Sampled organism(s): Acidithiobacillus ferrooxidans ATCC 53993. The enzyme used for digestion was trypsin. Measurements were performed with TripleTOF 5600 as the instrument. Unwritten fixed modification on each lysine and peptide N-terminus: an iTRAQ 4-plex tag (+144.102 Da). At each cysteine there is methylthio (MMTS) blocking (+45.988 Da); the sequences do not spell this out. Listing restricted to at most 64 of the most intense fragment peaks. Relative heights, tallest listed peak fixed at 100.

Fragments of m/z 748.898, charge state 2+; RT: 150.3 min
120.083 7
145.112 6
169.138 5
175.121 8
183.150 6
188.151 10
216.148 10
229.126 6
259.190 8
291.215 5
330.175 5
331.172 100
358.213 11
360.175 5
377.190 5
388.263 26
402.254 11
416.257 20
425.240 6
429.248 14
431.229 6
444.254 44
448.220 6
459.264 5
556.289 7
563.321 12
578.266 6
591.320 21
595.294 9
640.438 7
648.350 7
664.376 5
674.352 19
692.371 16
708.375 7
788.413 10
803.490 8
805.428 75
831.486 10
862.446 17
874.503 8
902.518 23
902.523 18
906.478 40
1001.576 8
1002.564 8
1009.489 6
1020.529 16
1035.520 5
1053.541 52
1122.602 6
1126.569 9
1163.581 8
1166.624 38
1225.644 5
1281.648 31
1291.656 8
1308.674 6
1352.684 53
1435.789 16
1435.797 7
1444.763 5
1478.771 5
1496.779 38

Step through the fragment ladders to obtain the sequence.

From precursor m/z 748.898 and charge 2+, the neutral mass comes to 1495.781 Da.

Starting from water plus a proton (19.018), the y series reads from the C-terminus:
y1 175.121: +156.103 = R
y3 377.190: +202.069 = a mass that would fit A + M, or D + S
y4 448.220: +71.030 = A
y5 595.294: +147.074 = F
y6 708.375: +113.081 = L/I
y7 805.428: +97.053 = P
y8 906.478: +101.050 = T
y9 1053.541: +147.063 = F
y10 1166.624: +113.083 = L/I
y11 1281.648: +115.024 = D
End of the y ladder to MH+: 215.14 = A with the terminal +144.10

Series: b; read from: N-terminus; start: a proton (1.007):
b1 216.148: +215.141 = A with the terminal +144.10
b2 331.172: +115.024 = D
b3 444.254: +113.082 = L/I
b4 591.320: +147.066 = F
b5 692.371: +101.051 = T
b7 902.518: +210.147 = a mass that would fit L/I + P

Reading, N- to C-terminus: ADLFTPLFA[gap 202.069]R (unresolved stretches are given as masses). L = Leu or Ile.

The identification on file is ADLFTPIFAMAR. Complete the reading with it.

Gap 202.069 -> MA (202.078)
The whole peptide comes to 1495.798 Da, against 1495.781 measured.

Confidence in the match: 0.99
Interpreted peaks: 120.083 (immonium F) | 175.121 (y(1)) | 188.151 (a(1)) | 216.148 (b(1)) | 229.126 (y(2)-NH3) | 331.172 (b(2)) | 360.175 (y(3)-NH3) | 377.190 (y(3)) | 416.257 (a(3)) | 429.248 (int(PIFA)) | 444.254 (b(3)) | 448.220 (y(4)) | 563.321 (a(4)) | 578.266 (y(5)-NH3) | 591.320 (b(4)) | 595.294 (y(5)) | 664.376 (a(5)) | 674.352 (b(5)-H2O) | 692.371 (b(5)) | 708.375 (y(6)) | 788.413 (y(7)-NH3) | 805.428 (y(7)) | 874.503 (a(7)) | 902.518 (b(7)) | 906.478 (y(8)) | 1035.520 (y(9)-H2O) | 1053.541 (y(9)) | 1166.624 (y(10)) | 1281.648 (y(11))